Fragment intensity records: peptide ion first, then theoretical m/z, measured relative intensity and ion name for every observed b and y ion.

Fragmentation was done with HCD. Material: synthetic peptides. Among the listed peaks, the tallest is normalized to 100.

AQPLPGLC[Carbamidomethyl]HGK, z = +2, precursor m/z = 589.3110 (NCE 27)
200.1030 51 b2+
297.1557 8 b3+
384.6947 30 y7++
410.2398 7 b4+
441.2367 3 y8++
489.7631 74 y9++
501.2238 3 y4+
671.3293 4 y6+
768.3821 99 y7+
881.4662 4 y8+
978.5189 100 y9+

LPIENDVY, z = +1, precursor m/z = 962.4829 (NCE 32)
211.1441 87 b2+
281.1496 6 y2+
324.2282 28 b3+
453.2708 50 b4+
567.3137 21 b5+
639.2620 4 y5+
682.3406 100 b6+
781.4091 22 b7+
849.3989 20 y7+

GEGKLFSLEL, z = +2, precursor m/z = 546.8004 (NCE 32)
132.1019 100 y1+
187.0713 27 b2+
244.0928 3 b3+
261.1445 15 y2+
360.1898 3 b7++
372.1878 12 b4+
374.2286 3 y3+
485.2718 28 b5+
608.3290 2 y5+
632.3402 38 b6+
719.3723 70 b7+
832.4564 70 b8+
906.5295 18 y8+
961.4989 28 b9+

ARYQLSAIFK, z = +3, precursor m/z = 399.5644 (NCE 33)
147.1128 35 y1+
228.1455 25 b2+
260.1373 4 b4++
294.1812 91 y2+
316.6794 1 b5++
360.1954 3 b6++
391.2088 22 b3+
407.2653 23 y3+
452.2560 3 b8++
478.3024 25 y4+
519.2674 100 b4+
565.3344 41 y5+
632.3515 13 b5+
678.4185 6 y6+
719.3835 3 b6+
790.4206 3 b7+

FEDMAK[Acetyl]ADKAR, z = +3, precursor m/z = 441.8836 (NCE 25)
175.1190 1 y1+
246.1561 1 y2+
277.1183 13 b2+
365.7140 5 y6++
374.2510 4 y3+
392.1452 3 b3+
401.2325 12 y7++
466.7527 16 y8++
489.2780 4 y4+
524.2662 100 y9++
560.3151 10 y5+
588.7875 46 y10++
730.4206 6 y6+
801.4577 6 y7+

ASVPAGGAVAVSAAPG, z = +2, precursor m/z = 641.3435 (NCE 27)
159.0764 1 b2+
173.0921 100 y2+
244.1292 6 y3+
258.1448 2 b3+
402.1983 1 y5+
611.3148 1 b8+
710.3832 5 b9+
781.4203 6 b10+
880.4887 2 b11+
1024.5422 2 y13+
1109.5950 3 b14+

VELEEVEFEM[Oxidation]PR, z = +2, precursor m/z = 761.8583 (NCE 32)
175.1190 2 y1+
229.1183 100 b2+
272.1717 19 y2+
342.2024 20 b3+
419.2071 16 y3+
471.2449 15 b4+
548.2497 16 y4+
591.2608 1 y9++
600.2875 9 b5+
695.3181 35 y5+
699.3560 3 b6+
824.3607 62 y6+
828.3986 2 b7+
923.4291 38 y7+
1052.4717 41 y8+
1181.5143 31 y9+
1294.5984 18 y10+
1423.6410 1 y11+

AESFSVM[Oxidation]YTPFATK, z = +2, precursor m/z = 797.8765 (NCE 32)
147.1128 14 y1+
201.0870 43 b2+
248.1605 17 y2+
288.1190 34 b3+
319.1976 21 y3+
537.2704 8 y9++
563.3188 100 y5+
664.3665 34 y6+
827.4298 38 y7+
974.4652 50 y8+
1073.5336 18 y9+
1160.5657 34 y10+
1307.6340 7 y11+